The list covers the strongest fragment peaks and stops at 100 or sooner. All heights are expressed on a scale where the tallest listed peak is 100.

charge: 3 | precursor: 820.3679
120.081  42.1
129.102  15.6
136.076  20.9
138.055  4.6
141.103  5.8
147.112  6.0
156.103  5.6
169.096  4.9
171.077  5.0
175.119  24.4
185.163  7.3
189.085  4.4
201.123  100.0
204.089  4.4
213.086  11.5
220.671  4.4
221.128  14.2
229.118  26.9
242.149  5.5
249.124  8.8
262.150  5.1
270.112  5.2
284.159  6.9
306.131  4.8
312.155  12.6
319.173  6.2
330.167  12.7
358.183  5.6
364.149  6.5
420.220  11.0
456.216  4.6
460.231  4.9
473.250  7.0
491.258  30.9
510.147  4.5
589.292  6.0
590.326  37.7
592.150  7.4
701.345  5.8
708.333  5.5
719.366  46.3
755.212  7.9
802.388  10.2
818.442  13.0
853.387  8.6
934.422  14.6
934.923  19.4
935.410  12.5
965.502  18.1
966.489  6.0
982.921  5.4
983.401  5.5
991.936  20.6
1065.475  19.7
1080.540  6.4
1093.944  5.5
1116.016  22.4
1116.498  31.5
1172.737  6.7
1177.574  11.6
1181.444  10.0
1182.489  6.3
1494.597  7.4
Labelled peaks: 175.119 y1 +R | 262.150 y2 +S | 319.173 y3 +G | 420.220 y4 +T | 491.258 y5 +A | 590.326 y6 +V | 719.366 y7 +E | 818.442 y8 +V | 965.502 y9 +F | 1080.540 y10 +D | 1177.574 y11 +P | 589.292 y11(2+) | 708.333 y13(2+) +D(+21.98)T | 934.422 y17(2+) | 991.936 y18(2+) +D | 1065.475 y19(2+) +F | 229.118 b2 +DI | 330.167 b3 +T | 1181.444 b10 | 1494.597 b13 +TPD | 473.250 y5-H2O | 701.345 y7-H2O | 982.921 y18-H2O(2+) | 983.401 y18-NH3(2+) | 312.155 b3-H2O | 201.123 a2 | 171.077 int TS-H2O | 189.085 int TS | 213.086 int PD | 221.128 int TF-CO | 249.124 int TF | 364.149 int TFD | 120.081 imm(F) | 136.076 imm(Y) | 934.923 y17(2+)+i
Proposed sequence: DITFDYTSTDTPDFVEVATGSR plus a sodium ion in place of a proton (+21.982 Da), site not determined
Confidence in the match: 90%
Other possibilities: none in contention
Protein match: Ribulose bisphosphate carboxylase large chain (rbcL, A0A6B7IIP2) | Location: 467-488 | Measured neutral mass: 2458.082 Da

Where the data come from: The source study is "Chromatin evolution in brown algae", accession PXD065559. Recorded for this sample: organism: Undaria pinnatifida; medium: Provasoli enriched seawater; extract: acid-extracted histones, in-gel trypsin digest; method: Orbitrap Astral, data-dependent acquisition. Digestion protease: trypsin. The spectra were recorded with HCD fragmentation.